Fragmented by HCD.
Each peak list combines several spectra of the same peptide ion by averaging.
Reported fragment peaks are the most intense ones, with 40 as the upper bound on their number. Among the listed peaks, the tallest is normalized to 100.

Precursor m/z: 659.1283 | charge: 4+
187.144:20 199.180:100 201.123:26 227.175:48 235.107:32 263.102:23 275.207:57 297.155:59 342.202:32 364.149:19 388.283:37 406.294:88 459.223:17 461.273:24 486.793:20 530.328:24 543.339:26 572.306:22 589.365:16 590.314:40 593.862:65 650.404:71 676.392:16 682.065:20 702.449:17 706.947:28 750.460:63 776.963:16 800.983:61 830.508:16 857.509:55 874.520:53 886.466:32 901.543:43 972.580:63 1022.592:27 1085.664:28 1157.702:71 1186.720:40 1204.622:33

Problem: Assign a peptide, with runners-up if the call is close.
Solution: {"LLDFTPAQFTSLLTLAAQLKADKK": "99%"}

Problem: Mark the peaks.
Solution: a2 = 199.180, internal SL = 201.123, b2 = 227.175, internal DF-CO = 235.107, internal DF = 263.102, y2 = 275.207, internal PAQ = 297.155, b3 = 342.202, internal DFT = 364.149, y4 = 461.273, y9^2 = 486.793, y10^2 = 543.339, b5-H2O = 572.306, y5 = 589.365, b5 = 590.314, y11^2 = 593.862, y12^2 = 650.404, y19^3 = 682.065, y6 = 702.449, y13^2 = 706.947, y14^2 = 750.460, y15^2 = 800.983, y7 = 830.508, y16^2 = 874.520, b8 = 886.466, y8 = 901.543, y9 = 972.580, y19^2 = 1022.592, y10 = 1085.664, y11 = 1186.720

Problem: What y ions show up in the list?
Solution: y2, y4, y5, y6, y7, y8, y9, y10, y11, y12, y13, y14, y15, y16 and y19.

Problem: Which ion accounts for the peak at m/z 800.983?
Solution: That peak, m/z 800.983, is y15^2: the last 15 residues (TSLLTLAAQLKADKK), charge 2+.

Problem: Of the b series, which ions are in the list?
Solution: b2, b3, b5 and b8.

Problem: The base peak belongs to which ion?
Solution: It is a2 at m/z 199.180: the first 2 residues (LL), charge 1+, minus CO.